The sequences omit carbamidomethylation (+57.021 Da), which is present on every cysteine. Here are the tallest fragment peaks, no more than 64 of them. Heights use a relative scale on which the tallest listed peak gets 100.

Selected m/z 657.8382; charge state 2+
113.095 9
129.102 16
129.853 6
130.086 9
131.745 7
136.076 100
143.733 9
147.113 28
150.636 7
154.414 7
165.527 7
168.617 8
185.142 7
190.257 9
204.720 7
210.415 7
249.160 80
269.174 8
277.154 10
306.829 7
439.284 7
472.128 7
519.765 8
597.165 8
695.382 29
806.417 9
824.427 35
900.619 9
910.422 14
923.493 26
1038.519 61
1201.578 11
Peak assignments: 136.076 immonium Y, 249.160 a2, 1038.519 y8, 824.427 y6, 695.382 y5, 147.113 y1, 923.493 y7, 129.102 y1-H2O, 1201.578 y9, 277.154 b2, 806.417 y6-H2O, 130.086 y1-NH3, 519.765 y8(2+)
Proposed peptide: IYDVEQTRYK
Probability correct: 0.99
Lower-ranked matches: -
Modifications: none; Matched intensity: 74%; Cleavages seen: 6 of 9; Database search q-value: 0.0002; Protein: Ras GTPase-activating-like protein IQGAP2 (Iqgap2, Q3UQ44); Location: 92-101; Taxon: Mus musculus; Order taken from the database: Q6-Y9

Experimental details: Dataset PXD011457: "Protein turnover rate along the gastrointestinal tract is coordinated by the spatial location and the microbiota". The sample derives from Mus musculus. Sample details: fraction: SAX fraction pH 3. Enzyme used for proteolysis: trypsin. Method used for fragmentation: HCD.